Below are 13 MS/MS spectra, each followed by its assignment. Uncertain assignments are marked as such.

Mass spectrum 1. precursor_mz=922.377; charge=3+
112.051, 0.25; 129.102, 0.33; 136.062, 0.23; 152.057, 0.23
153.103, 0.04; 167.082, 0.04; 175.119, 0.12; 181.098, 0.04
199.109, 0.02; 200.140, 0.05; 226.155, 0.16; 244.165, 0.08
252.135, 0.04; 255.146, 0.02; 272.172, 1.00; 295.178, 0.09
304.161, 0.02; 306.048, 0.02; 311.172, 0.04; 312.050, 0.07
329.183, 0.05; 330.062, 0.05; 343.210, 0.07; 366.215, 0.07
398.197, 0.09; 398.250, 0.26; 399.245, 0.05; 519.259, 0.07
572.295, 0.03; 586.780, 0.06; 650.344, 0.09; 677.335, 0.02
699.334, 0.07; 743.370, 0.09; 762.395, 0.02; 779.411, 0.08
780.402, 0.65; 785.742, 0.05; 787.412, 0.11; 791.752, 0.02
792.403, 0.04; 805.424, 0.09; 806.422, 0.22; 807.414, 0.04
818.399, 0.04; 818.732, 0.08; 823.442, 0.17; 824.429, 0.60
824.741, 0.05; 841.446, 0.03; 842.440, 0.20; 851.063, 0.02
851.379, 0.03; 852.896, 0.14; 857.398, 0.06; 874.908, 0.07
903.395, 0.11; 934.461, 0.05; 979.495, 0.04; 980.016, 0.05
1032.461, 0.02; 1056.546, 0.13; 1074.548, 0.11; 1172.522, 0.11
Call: KAES[Phospho]PLS[Phospho]DAAAS[Phospho]PKPT[Phospho]APGPSSPGPK
Est. probability: 50%
Other candidates: KAES[Phospho]PLS[Phospho]DAAAS[Phospho]PKPTAPGPSS[Phospho]PGPK (15%); KAES[Phospho]PLS[Phospho]DAAAS[Phospho]PKPTAPGPS[Phospho]SPGPK (5%); something unlisted (30%)
Matched peaks (first sequence): 129.102 y(1)-H2O, 200.140 b(2), 226.155 y(2)-H2O, 244.165 y(2), 311.172 b(3)-H2O, 329.183 b(3), 398.197 b(4)-H3PO4, 572.295 y(6), 586.780 y(12)++, 650.344 y(14)-H3PO4++, 699.334 y(14)++, 805.424 y(9)-H2O, 823.442 y(9), 1074.548 y(12)-H3PO4, 1172.522 y(12)

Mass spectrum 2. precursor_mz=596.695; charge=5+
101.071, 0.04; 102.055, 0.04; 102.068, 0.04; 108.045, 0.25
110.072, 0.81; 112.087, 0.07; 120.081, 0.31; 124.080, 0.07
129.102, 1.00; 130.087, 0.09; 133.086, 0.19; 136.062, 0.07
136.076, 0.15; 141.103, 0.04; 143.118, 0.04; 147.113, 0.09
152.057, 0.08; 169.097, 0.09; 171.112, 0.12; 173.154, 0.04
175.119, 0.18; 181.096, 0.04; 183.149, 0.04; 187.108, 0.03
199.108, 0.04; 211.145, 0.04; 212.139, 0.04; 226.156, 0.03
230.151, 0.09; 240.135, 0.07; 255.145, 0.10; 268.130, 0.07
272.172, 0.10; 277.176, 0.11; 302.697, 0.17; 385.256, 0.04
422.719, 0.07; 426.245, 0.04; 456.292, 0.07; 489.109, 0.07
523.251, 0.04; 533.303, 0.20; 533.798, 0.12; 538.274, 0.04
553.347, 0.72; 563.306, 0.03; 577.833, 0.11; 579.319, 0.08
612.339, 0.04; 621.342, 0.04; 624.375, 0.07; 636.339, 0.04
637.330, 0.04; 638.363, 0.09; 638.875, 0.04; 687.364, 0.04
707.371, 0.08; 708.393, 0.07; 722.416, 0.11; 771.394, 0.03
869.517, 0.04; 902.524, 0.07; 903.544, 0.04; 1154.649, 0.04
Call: RSS[Phospho]IHQQQQHNGGPTSPTSSTKPALPR with an M+2 precursor
Est. probability: 40%
Other candidates: RS[Phospho]SIHQQQQHNGGPTSPTSSTKPALPR with an M+2 precursor (35%); RSS[Phospho]IHQQQQHN[Deamidated]GGPTSPTSSTKPALPR with an M+1 precursor (5%); RSSIHQQQQHNGGPTS[Phospho]PTSSTKPALPR with an M+2 precursor (5%)
Matched peaks (first sequence): 101.071 imm Q, 110.072 imm H, 112.087 imm R-NH3, 175.119 y(1), 255.145 y(2)-NH3, 272.172 y(2), 277.176 y(5)++, 385.256 y(3), 426.245 b(4)-H3PO4, 456.292 y(4), 538.274 b(9)-H3PO4++, 553.347 y(5), 563.306 b(5)-H3PO4, 577.833 y(11)++, 612.339 y(12)-H2O++, 621.342 y(12)++, 869.517 y(8), 1154.649 y(11)

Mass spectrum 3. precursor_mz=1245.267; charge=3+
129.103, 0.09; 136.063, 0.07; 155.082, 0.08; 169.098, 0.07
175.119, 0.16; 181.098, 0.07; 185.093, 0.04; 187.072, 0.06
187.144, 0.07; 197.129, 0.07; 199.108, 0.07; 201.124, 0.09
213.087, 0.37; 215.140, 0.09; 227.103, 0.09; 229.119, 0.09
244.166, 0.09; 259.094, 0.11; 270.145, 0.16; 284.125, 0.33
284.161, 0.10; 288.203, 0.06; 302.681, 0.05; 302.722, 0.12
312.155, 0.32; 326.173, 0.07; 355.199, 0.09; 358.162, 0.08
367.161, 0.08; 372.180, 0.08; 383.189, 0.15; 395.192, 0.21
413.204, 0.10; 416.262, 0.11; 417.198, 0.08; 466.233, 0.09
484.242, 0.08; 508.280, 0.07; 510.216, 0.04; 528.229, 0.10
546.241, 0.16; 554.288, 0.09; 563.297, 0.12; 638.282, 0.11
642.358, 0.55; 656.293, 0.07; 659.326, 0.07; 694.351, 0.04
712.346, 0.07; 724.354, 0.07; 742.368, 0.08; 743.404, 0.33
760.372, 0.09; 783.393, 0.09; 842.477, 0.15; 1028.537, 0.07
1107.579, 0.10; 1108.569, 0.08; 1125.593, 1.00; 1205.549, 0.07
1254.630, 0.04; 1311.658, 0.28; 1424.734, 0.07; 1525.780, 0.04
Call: STVEEITPEGTTST[Phospho]PTIAPDVTLGEPGEVTPEQLR with an M+2 precursor
Est. probability: 35%
Other candidates: STVEEITPEGTTS[Phospho]TPTIAPDVTLGEPGEVTPEQLR with an M+2 precursor (20%); STVEEITPEGT[Phospho]TSTPTIAPDVTLGEPGEVTPEQLR with an M+2 precursor (10%); STVEEITPEGTT[Phospho]STPTIAPDVTLGEPGEVTPEQLR with an M+2 precursor (10%); something unlisted (25%)
Matched peaks (first sequence): 155.082 internal-PG, 169.098 internal-AP, 175.119 y(1), 181.098 internal-TP-H2O, 185.093 internal-PD-CO, 187.072 internal-EG, 187.144 internal-IT-CO, 197.129 internal-IT-H2O, 199.108 internal-TP, 201.124 internal-TV, 213.087 internal-PD, 215.140 internal-IT, 227.103 internal-PE, 229.119 internal-VE, 259.094 internal-EE, 270.145 b(3)-H2O, 284.125 internal-PEG, 288.203 y(2), 312.155 internal-PDV, 358.162 internal-VEE, 413.204 internal-PDVT, 416.262 y(3), 417.198 b(4), 484.242 internal-PGEVT, 528.229 b(5)-H2O, 546.241 b(5), 554.288 y(10)-H2O++, 563.297 y(10)++, 642.358 y(5), 659.326 b(6), 742.368 b(7)-H2O, 743.404 y(6), 760.372 b(7), 842.477 y(7), 1028.537 y(9), 1107.579 y(10)-H2O, 1108.569 y(10)-NH3, 1125.593 y(10), 1254.630 y(11), 1311.658 y(12), 1424.734 y(13), 1525.780 y(14)

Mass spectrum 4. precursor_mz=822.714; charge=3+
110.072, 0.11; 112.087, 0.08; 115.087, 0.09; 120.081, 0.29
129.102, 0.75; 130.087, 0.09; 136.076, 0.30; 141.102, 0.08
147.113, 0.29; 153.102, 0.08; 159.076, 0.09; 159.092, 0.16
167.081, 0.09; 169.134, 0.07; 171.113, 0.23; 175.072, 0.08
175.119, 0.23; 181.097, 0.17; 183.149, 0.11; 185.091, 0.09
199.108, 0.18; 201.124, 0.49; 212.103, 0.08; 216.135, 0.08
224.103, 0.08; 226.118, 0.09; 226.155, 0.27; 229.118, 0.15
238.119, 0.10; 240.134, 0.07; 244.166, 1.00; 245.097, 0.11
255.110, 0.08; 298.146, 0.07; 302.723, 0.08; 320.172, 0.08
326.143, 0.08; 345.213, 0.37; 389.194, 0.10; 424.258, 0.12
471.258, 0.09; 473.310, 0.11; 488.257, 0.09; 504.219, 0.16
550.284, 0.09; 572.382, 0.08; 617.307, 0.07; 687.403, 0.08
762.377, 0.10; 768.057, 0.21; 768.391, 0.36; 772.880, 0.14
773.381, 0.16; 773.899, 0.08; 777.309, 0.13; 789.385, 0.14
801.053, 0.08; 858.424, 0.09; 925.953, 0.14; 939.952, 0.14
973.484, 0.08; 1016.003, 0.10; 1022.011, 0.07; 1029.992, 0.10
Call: RYS[Phospho]DSADIAIERPASTYPM[Oxidation]PK with an M+2 precursor
Est. probability: 85%
Other candidates: RYSDS[Phospho]ADIAIERPASTYPM[Oxidation]PK with an M+2 precursor (5%)
Formula: C103H163N28O38PS | Monoisotopic mass: 2463.1141 Da
Matched peaks (first sequence): 112.087 imm R-NH3, 129.102 y(1)-H2O, 130.087 y(1)-NH3, 136.076 imm Y, 147.113 y(1), 226.155 y(2)-H2O, 244.166 y(2), 320.172 b(2), 389.194 b(3)-H3PO4, 424.258 y(4)-CH4SO, 488.257 y(4), 504.219 b(4)-H3PO4, 777.309 b(7)-H3PO4, 789.385 precursor-H3PO4+++, 858.424 b(16)-H3PO4++, 939.952 b(17)-H3PO4++

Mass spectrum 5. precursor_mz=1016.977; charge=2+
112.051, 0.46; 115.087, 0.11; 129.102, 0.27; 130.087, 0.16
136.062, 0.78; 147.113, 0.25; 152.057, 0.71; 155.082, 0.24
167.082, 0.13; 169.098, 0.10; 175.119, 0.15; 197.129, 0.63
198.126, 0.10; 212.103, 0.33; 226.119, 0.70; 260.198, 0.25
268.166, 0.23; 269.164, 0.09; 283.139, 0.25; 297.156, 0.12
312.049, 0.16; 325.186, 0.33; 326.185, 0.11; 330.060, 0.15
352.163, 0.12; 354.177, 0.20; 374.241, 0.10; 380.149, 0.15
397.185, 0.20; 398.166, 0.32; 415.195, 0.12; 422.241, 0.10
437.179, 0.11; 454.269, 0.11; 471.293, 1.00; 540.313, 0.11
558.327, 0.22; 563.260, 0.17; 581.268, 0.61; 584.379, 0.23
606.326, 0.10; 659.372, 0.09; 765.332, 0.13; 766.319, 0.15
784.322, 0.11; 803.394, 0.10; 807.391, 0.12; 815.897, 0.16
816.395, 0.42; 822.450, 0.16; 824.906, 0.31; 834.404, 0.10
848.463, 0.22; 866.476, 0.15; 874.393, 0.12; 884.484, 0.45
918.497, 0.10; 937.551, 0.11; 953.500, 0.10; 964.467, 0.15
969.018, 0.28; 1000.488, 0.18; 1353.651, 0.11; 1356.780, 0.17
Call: LTAPGAGNGGGGAS[Phospho]PGATSPNLK with an M+1 precursor
Est. probability: 80%
Other candidates: LTAPGAGN[Deamidated]GGGGAS[Phospho]PGATSPNLK (5%)
Matched peaks (first sequence): 129.102 y(1)-H2O, 130.087 y(1)-NH3, 147.113 y(1), 197.129 b(2)-H2O, 226.119 internal-APG, 260.198 y(2), 268.166 b(3)-H2O, 283.139 internal-PGAG, 297.156 internal-APGA, 325.186 internal-PNL, 374.241 y(3), 397.185 internal-PGAGN, 422.241 b(5)-H2O, 454.269 y(4)-NH3, 471.293 y(4), 540.313 y(5)-H2O, 558.327 y(5), 581.268 y(12)-H2O++, 659.372 y(6), 824.906 y(20)-H3PO4++, 866.476 y(9)-H2O, 884.484 y(9), 953.500 y(10)-H3PO4

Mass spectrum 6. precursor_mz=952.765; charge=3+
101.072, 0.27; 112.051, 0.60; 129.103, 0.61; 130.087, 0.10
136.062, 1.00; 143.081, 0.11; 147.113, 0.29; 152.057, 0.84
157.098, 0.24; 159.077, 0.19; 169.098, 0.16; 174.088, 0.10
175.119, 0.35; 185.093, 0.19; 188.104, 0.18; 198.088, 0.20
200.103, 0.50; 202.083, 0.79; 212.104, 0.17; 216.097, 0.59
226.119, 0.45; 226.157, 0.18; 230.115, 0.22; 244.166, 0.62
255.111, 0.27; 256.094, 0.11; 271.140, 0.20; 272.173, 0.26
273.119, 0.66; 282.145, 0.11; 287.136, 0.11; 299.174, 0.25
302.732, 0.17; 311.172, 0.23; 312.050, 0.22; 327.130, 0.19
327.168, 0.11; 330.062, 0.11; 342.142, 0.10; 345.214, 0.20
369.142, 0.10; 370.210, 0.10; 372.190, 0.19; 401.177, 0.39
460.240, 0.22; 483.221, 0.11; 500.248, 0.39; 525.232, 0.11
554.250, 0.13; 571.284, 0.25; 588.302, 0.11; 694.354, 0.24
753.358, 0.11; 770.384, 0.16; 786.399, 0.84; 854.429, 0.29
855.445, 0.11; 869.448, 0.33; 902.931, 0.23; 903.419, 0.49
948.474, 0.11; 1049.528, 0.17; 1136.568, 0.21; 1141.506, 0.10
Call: NSAQVAQAVSNASAAQTNSST[Phospho]PTQDTPK with an M+2 precursor
Est. probability: 40%
Other candidates: NSAQVAQAVSNASAAQTNSS[Phospho]TPTQDTPK with an M+2 precursor (20%); NSAQVAQAVSNASAAQTNS[Phospho]STPTQDTPK with an M+2 precursor (15%); NSAQVAQAVSNASAAQT[Phospho]NSSTPTQDTPK with an M+2 precursor (10%); something unlisted (15%)
Matched peaks (first sequence): 101.072 imm Q, 129.103 y(1)-H2O, 130.087 y(1)-NH3, 147.113 y(1), 174.088 a(2), 202.083 b(2), 212.104 internal-ASA-H2O, 226.157 y(2)-H2O, 230.115 internal-ASA, 244.166 y(2), 255.111 b(3)-H2O, 256.094 b(3)-NH3, 271.140 internal-AQA, 273.119 b(3), 287.136 internal-SAQ, 299.174 internal-AQV, 327.168 internal-PTQ, 345.214 y(3), 370.210 internal-AQVA, 372.190 internal-AVSN, 401.177 b(4), 460.240 y(4), 483.221 b(5)-NH3, 500.248 b(5), 571.284 b(6), 588.302 y(5), 753.358 b(8)-NH3, 770.384 b(8), 786.399 y(7), 869.448 b(9)

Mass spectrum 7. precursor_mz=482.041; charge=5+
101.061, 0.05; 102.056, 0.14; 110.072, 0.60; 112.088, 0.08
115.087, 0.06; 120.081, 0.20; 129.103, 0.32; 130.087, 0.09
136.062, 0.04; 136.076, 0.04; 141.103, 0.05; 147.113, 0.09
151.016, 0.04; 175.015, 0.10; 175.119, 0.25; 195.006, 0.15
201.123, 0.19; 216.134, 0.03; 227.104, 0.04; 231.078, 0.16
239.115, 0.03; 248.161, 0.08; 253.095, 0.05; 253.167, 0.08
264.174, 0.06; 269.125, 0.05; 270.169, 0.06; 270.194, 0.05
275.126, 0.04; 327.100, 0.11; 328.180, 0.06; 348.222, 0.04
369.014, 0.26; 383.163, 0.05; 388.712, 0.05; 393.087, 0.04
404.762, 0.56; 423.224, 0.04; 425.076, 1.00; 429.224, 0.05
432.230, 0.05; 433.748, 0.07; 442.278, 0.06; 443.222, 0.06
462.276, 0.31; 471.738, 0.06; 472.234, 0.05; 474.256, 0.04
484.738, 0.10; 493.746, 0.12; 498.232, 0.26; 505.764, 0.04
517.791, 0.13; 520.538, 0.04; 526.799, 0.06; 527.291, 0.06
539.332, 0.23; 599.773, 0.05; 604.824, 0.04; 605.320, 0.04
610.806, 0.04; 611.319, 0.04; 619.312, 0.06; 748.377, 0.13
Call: ERPDLHHTLSS[Phospho]EDLRPPAVR with an M+1 precursor
Est. probability: 50%
Other candidates: ERPDLHHTLS[Phospho]SEDLRPPAVR with an M+1 precursor (45%)
Matched peaks (first sequence): 102.056 a(1), 110.072 imm H, 112.088 imm R-NH3, 175.119 y(1), 201.123 internal-LS, 239.115 internal-HT, 269.125 b(2)-NH3, 270.169 y(5)++, 270.194 internal-LR, 275.126 internal-HH, 348.222 y(6)++, 404.762 y(7)++, 442.278 y(4), 443.222 b(7)++, 462.276 y(8)++, 484.738 b(8)-H2O++, 493.746 b(8)++, 498.232 b(4), 517.791 y(9)-H2O++, 526.799 y(9)++, 539.332 y(5), 604.824 y(11)-H3PO4++, 605.320 y(11)-H3PO4++ iso1, 611.319 b(5), 748.377 b(6)

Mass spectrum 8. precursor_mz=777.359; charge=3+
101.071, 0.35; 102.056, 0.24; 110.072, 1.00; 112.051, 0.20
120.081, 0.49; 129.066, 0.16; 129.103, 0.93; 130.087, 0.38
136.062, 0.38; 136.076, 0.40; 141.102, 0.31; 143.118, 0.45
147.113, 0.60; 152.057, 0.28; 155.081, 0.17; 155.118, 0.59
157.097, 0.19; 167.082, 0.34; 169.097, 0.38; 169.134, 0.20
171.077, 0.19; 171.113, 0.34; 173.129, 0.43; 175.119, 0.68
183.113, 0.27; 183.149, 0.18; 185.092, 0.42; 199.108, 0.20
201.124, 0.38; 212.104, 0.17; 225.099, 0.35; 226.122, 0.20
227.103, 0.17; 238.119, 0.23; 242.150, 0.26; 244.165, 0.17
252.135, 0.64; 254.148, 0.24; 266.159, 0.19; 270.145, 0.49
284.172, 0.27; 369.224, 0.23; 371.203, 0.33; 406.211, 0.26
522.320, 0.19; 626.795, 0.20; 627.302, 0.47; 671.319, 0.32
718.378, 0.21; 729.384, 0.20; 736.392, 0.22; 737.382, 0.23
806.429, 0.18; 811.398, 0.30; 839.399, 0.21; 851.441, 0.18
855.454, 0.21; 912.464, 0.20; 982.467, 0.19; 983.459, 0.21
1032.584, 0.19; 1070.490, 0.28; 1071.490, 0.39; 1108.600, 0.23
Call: VATT[Phospho]S[Phospho]PPPHATPVLQHQQMK with an M+2 precursor
Est. probability: 35%
Other candidates: VAT[Phospho]TS[Phospho]PPPHATPVLQHQQMK with an M+2 precursor (20%); VATTS[Phospho]PPPHAT[Phospho]PVLQHQQMK with an M+2 precursor (5%); VAT[Phospho]T[Phospho]SPPPHATPVLQHQQMK with an M+2 precursor (5%); something unlisted (35%)
Matched peaks (first sequence): 101.071 imm Q, 110.072 imm H, 129.103 y(1)-H2O, 130.087 y(1)-NH3, 143.118 a(2), 147.113 y(1), 171.113 b(2), 244.165 a(3), 252.135 internal-ATP-H2O, 254.148 b(3)-H2O, 270.145 internal-ATP, 406.211 y(3), 671.319 y(5), 806.429 y(14)++, 912.464 y(7), 1070.490 y(18)-H2O++, 1108.600 y(9)

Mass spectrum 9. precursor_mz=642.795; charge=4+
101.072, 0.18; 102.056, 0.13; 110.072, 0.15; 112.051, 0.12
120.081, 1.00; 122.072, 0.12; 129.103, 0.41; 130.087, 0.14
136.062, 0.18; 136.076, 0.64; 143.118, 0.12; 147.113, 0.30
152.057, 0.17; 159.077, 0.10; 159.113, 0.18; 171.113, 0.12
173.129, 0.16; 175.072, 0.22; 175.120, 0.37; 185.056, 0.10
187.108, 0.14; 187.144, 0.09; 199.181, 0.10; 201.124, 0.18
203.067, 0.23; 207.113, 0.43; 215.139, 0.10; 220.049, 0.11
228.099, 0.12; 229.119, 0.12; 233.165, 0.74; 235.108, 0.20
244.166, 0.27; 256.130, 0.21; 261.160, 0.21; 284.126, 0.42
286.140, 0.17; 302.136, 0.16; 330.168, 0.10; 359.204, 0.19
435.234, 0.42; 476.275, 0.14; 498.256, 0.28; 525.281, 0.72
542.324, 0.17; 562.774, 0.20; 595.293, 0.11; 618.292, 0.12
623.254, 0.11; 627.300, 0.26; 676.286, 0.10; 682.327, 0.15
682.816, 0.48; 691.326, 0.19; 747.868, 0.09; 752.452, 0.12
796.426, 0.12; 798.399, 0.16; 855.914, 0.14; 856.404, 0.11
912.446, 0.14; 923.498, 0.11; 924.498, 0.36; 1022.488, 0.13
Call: DSVASSVLDTLQEEGS[Phospho]PTEPNRR with an M+1 precursor
Est. probability: 99%
Other candidates: none
Formula: C101H168N31O45P | Monoisotopic mass: 2566.1548 Da
Matched peaks: 101.072 imm Q, 102.056 imm E, 175.072 a(2), 175.120 y(1), 185.056 b(2)-H2O, 203.067 b(2), 284.126 b(3)-H2O, 302.136 b(3), 330.168 internal-LDT, 435.234 y(7)++, 498.256 y(9)-H3PO4++, 542.324 y(4), 562.774 y(10)-H3PO4++, 627.300 y(11)-H3PO4++, 676.286 y(11)++, 691.326 y(12)-H3PO4++, 747.868 y(13)-H3PO4++, 798.399 y(14)-H3PO4++, 855.914 y(15)-H3PO4++, 856.404 b(9)-H2O, 912.446 y(16)-H3PO4++

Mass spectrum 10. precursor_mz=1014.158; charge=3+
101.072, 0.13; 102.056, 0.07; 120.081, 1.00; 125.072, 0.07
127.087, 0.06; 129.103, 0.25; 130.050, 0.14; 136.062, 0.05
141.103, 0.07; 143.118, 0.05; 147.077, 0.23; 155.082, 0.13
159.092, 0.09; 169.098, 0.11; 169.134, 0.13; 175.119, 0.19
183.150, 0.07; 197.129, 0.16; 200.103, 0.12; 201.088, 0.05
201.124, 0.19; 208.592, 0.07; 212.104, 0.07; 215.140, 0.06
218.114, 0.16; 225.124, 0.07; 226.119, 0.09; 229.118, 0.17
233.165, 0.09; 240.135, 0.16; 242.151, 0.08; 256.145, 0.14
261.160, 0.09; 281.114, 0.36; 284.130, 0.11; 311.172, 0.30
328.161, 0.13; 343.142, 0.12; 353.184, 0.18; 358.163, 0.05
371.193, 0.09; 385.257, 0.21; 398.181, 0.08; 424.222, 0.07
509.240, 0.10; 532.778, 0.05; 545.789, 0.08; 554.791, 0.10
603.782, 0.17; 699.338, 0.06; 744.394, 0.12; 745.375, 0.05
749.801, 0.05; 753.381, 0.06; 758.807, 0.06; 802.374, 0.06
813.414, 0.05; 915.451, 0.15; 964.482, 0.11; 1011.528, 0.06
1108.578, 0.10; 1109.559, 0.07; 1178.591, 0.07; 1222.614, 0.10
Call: EIQAQEGISGLPVNPWGGPPTS[Phospho]GNSTPLR with an M+1 precursor
Est. probability: 65%
Other candidates: EIQAQEGISGLPVNPWGGPPTSGNST[Phospho]PLR with an M+1 precursor (10%); EIQAQEGISGLPVNPWGGPPT[Phospho]SGNSTPLR with an M+1 precursor (5%); something unlisted (20%)
Matched peaks (first sequence): 101.072 imm Q, 102.056 a(1), 159.092 imm W, 175.119 y(1), 212.104 internal-GGP, 215.140 a(2), 225.124 b(2)-H2O, 311.172 internal-PVN, 328.161 internal-QAQ, 353.184 b(3)-H2O, 371.193 b(3), 385.257 y(3), 398.181 internal-NPW, 424.222 b(4)-H2O, 554.791 y(11)-H3PO4++, 603.782 y(11)++, 699.338 b(6), 744.394 y(7), 753.381 y(15)-H3PO4++, 802.374 y(15)++, 813.414 y(8)-H3PO4, 1011.528 y(10)-H3PO4, 1108.578 b(11)-H2O, 1109.559 b(11)-NH3, 1222.614 y(13)-H3PO4

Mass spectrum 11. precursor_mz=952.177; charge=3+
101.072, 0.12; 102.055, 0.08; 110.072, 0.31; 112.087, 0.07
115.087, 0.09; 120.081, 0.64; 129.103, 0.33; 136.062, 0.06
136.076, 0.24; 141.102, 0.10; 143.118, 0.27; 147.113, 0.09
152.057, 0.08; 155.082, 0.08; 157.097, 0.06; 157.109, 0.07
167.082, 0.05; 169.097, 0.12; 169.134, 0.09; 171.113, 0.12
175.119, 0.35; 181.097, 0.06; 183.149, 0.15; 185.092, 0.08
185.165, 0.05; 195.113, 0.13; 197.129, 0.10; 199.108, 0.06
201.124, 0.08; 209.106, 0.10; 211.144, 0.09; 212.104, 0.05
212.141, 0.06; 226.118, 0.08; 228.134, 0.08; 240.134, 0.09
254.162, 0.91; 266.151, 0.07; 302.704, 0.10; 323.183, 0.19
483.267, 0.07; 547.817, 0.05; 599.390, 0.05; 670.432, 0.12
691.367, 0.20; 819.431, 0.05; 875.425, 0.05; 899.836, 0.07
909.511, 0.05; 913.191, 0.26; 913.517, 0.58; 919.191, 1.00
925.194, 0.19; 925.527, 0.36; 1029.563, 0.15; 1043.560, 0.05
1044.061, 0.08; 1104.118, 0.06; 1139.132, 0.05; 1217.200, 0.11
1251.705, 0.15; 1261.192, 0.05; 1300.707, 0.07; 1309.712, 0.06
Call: RPS[Phospho]GVAFGAIRPALAGPGGLEEAPILTR with an M+1 precursor
Est. probability: 90%
Other candidates: none
Formula: C124H206N37O38P | Monoisotopic mass: 2852.5062 Da
Matched peaks: 102.055 imm E, 112.087 imm R-NH3, 120.081 imm F, 157.109 y(1)-H2O, 175.119 y(1), 212.104 internal-GPG, 226.118 internal-AGP, 228.134 internal-GVA, 254.162 b(2), 323.183 b(3)-H3PO4, 547.817 b(11)-H3PO4++, 599.390 y(5), 670.432 y(6), 909.511 y(18)++, 919.191 precursor-H3PO4+++, 1043.560 b(22)-H3PO4++, 1044.061 b(22)-H3PO4++ iso1, 1139.132 y(23)++, 1217.200 y(25)++, 1251.705 y(26)-H3PO4++, 1300.707 y(26)++, 1309.712 y(13)

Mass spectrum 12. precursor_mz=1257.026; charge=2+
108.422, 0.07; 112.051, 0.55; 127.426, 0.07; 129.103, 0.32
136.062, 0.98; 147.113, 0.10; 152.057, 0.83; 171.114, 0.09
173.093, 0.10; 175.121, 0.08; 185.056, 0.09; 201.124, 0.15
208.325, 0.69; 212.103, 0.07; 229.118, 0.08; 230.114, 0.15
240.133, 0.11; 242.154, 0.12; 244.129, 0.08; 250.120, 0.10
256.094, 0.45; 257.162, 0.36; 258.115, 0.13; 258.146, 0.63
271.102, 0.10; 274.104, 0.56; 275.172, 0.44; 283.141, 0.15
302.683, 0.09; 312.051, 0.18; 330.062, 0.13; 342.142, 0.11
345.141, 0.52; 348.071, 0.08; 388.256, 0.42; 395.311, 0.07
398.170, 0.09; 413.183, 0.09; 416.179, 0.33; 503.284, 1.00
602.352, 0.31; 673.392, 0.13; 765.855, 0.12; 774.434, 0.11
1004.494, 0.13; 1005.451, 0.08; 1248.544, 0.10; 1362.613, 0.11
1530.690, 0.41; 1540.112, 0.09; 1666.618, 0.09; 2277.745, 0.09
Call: DSAAASNS[Phospho]PTPANEDDDTAVDIQK with an M+1 precursor
Est. probability: 75%
Other candidates: DSAAASNSPT[Phospho]PANEDDDTAVDIQK with an M+1 precursor (10%); DSAAAS[Phospho]NSPTPANEDDDTAVDIQK with an M+1 precursor (10%)
Matched peaks (first sequence): 129.103 y(1)-H2O, 147.113 y(1), 171.114 internal-AV, 173.093 internal-TA, 185.056 b(2)-H2O, 201.124 internal-DI-CO, 212.103 internal-SAA-H2O, 229.118 internal-DI, 230.114 internal-SAA, 256.094 b(3)-H2O, 257.162 y(2)-H2O, 258.146 y(2)-NH3, 274.104 b(3), 275.172 y(2), 283.141 internal-PAN, 345.141 b(4), 388.256 y(3), 398.170 b(5)-H2O, 416.179 b(5), 503.284 y(4), 602.352 y(5), 673.392 y(6), 765.855 y(14)++, 774.434 y(7), 1004.494 y(9), 1362.613 y(12), 1530.690 y(14)

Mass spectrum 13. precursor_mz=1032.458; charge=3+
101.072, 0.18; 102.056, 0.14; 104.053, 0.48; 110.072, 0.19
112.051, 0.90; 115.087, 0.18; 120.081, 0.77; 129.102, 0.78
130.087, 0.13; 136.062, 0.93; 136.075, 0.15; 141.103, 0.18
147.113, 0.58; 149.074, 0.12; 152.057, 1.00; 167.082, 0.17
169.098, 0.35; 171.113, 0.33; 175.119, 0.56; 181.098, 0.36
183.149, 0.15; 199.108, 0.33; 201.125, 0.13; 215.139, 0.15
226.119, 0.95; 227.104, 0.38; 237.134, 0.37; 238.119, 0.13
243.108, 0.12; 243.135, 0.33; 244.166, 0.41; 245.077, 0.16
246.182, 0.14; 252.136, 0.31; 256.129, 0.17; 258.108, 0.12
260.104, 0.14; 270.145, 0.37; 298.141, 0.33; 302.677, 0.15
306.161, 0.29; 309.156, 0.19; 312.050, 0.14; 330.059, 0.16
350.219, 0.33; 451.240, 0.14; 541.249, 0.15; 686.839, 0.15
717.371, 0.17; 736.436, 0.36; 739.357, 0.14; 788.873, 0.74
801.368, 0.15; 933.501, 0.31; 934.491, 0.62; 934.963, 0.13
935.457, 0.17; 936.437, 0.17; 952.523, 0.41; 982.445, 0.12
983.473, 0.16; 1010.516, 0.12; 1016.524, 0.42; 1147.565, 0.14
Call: LEDDGPTSAPTPATMGT[Phospho]PQMPQM[Oxidation]NGVQVK with an M+1 precursor
Est. probability: 20%
Other candidates: LEDDGPTSAPT[Phospho]PATMGTPQMPQM[Oxidation]NGVQVK with an M+1 precursor (15%); LEDDGPTS[Phospho]APTPATMGTPQMPQM[Oxidation]NGVQVK with an M+1 precursor (10%); LEDDGPTSAPTPAT[Phospho]MGTPQMPQM[Oxidation]NGVQVK with an M+1 precursor (5%); something unlisted (50%)
Matched peaks (first sequence): 101.072 imm Q, 102.056 imm E, 104.053 imm M, 129.102 y(1)-H2O, 130.087 y(1)-NH3, 147.113 y(1), 215.139 a(2), 243.135 b(2), 246.182 y(2), 686.839 y(12)++, 952.523 y(9)-CH4SO, 1016.524 y(9), 1147.565 y(10)

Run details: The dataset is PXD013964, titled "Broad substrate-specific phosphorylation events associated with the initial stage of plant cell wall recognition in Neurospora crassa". organism=Neurospora crassa. The digesting enzyme was trypsin. Tandem mass spectra were obtained on Q Exactive.